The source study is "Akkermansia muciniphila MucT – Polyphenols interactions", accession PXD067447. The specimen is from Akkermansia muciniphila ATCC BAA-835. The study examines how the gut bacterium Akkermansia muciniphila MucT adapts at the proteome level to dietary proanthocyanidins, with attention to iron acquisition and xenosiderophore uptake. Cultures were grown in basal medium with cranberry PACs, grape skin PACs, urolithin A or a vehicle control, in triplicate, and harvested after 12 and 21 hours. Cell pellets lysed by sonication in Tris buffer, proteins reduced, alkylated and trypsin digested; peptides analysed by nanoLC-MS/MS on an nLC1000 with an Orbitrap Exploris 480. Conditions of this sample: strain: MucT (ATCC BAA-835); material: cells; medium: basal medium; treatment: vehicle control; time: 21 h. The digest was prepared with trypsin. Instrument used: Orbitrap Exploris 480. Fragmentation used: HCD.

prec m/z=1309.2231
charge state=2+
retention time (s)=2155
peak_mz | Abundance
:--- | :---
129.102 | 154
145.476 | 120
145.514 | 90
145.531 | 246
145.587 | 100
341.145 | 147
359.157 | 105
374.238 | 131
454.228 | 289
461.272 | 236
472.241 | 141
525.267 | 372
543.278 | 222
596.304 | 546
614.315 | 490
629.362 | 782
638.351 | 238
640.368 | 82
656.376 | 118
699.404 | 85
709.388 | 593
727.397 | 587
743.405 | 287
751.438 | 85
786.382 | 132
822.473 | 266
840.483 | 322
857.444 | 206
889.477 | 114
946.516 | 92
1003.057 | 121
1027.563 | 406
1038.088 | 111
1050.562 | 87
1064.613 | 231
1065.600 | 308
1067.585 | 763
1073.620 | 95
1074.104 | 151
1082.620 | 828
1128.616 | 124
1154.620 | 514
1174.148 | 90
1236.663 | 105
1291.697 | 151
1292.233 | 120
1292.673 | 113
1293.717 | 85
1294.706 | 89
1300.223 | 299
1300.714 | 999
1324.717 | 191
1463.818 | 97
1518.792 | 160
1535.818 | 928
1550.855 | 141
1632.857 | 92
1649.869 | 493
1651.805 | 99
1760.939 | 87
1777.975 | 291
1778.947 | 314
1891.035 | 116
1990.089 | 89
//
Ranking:
- EAASIAALIKNPNGLSPLNNPASNLK (prob. 99%)
Modified residues: none
Error: +3.1 ppm
Explained intensity: 80%
Cleavages seen: 16 of 25
Protein: Glycosyl transferase family 51 (Amuc_2122, B2UPQ3)
Location: 224-249
Organism: Akkermansia muciniphila
Interpreted peaks:
| m/z | ion |
|---|---|
| 129.10 | y1-H2O |
| 341.15 | b4-H2O |
| 359.16 | b4 |
| 374.24 | y3 |
| 454.23 | b5-H2O |
| 461.27 | y4 |
| 472.24 | b5 |
| 525.27 | b6-H2O |
| 543.28 | b6 |
| 596.30 | b7-H2O |
| 614.32 | b7 |
| 629.36 | y6 |
| 638.35 | b13-H2O²⁺ |
| 699.40 | a8 |
| 709.39 | b8-H2O |
| 727.40 | b8 |
| 743.41 | y7 |
| 822.47 | b9-H2O |
| 840.48 | b9 |
| 857.44 | y8 |
| 889.48 | y17²⁺ |
| 1038.09 | y20²⁺ |
| 1050.56 | y10-NH3 |
| 1064.61 | b11-H2O |
| 1065.60 | b11-NH3 |
| 1067.59 | y10 |
| 1082.62 | b11 |
| 1154.62 | y11 |
| 1293.72 | b13 |
| 1300.22 | precursor-H2O²⁺ |
| 1300.71 | precursor-NH3²⁺ |
| 1324.72 | y13 |
| 1463.82 | b15 |
| 1518.79 | y15-NH3 |
| 1535.82 | y15 |
| 1550.86 | b16 |
| 1649.87 | y16 |
| 1760.94 | y17-NH3 |
| 1777.98 | y17 |
| 1891.04 | y18 |